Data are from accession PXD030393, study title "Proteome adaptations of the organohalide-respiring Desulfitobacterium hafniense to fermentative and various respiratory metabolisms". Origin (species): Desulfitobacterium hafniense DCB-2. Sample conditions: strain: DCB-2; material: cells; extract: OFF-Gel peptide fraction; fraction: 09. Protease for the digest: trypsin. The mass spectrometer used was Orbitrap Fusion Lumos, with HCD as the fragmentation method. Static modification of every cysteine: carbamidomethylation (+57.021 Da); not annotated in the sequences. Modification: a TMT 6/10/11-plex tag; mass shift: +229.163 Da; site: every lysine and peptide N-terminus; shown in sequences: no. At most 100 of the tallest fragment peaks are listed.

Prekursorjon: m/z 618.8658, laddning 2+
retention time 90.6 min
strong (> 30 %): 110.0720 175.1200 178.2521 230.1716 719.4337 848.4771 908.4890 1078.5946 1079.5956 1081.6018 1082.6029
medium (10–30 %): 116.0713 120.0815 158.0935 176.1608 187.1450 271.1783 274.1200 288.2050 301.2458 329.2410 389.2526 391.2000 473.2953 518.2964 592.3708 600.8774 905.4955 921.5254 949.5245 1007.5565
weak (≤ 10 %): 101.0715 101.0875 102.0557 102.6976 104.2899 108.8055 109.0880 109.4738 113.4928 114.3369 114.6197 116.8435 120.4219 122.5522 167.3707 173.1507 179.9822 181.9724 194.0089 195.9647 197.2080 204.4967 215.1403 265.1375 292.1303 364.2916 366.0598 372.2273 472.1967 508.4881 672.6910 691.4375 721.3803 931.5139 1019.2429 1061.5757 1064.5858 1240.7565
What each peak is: tag ion at 230.17 | y1 at 175.12 | b6 at 848.48 | y8 at 908.49 | b5 at 719.43 | b3 at 473.30 | imm F at 120.08 | b7 at 949.52 | a1 at 301.25 | b1 at 329.24 | y1-NH3 at 158.09 | y2 at 288.21 | internal GSFV at 391.20 | y3 at 389.25 | y2-NH3 at 271.18 | y4 at 518.30 | a7 at 921.53 | internal GSF-H2O at 274.12 | b7-H2O at 931.51 | internal GSF at 292.13 | a5 at 691.44 | y3-NH3 at 372.23 | imm E at 102.06
Best match: VGSFVETLR
Estimated probability: 99%
Also possible: nothing close
Calculated monoisotopic mass: 1235.7077 Da; Precursor mass error: +7.6 ppm; Intensity explained: 46%; Bonds covered: 6 of 8; From protein: Hemerythrin-like metal-binding protein (Dhaf_2262, B8FST2)